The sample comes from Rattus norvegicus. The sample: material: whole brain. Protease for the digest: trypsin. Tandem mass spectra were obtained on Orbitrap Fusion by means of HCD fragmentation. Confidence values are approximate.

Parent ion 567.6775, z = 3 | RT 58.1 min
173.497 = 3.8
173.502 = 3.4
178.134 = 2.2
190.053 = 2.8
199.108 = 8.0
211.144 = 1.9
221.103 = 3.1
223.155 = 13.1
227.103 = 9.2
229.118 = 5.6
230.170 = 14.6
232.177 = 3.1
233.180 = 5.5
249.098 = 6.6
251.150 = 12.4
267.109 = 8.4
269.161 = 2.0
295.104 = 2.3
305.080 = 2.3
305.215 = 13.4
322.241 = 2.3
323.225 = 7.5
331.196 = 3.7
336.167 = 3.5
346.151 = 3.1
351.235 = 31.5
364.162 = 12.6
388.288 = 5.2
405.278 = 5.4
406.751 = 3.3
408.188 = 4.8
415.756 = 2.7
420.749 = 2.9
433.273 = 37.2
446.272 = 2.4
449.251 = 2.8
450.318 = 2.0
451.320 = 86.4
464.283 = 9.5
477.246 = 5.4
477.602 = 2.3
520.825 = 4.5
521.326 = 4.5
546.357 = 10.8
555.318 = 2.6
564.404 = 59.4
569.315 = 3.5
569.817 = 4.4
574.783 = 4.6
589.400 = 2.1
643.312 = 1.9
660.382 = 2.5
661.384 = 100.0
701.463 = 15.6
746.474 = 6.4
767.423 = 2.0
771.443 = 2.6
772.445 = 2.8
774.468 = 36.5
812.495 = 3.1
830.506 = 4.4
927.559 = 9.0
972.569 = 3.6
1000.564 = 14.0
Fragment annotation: 451.320 y1 +K[+304.2071] | 564.404 y2 +L | 701.463 y3 +H | 351.235 y3++ | 830.506 y4 +E | 415.756 y4++ | 927.559 y5 +P | 464.283 y5++ | 520.825 y6++ +L | 433.273 b1 +[+304.2071]-Q | 546.357 b2 +L | 661.384 b3 +D | 774.468 b4 +L | 1000.564 b6 +PE | 569.315 b7++ +H | 812.495 y4-H2O | 406.751 y4-H2O++ | 405.278 a1 | 746.474 a4 | 972.569 a6 | 199.108 internal-PE-CO | 211.144 internal-LP | 223.155 internal-HL-CO | 227.103 internal-PE | 229.118 internal-LD | 249.098 internal-EH-H2O | 251.150 internal-HL | 267.109 internal-EH | 346.151 internal-PEH-H2O | 364.162 internal-PEH | 477.246 internal-LPEH | 305.215 cleaved tag | 521.326 y6++ 13C | 569.817 b7++ 13C
Sequences that fit:
- [+304.2071]-QLDLPEHLK[+304.2071] (confidence 0.99)
Mass error: -0.7 ppm; Share of listed intensity explained: 84%; Observed mass: 1700.011 Da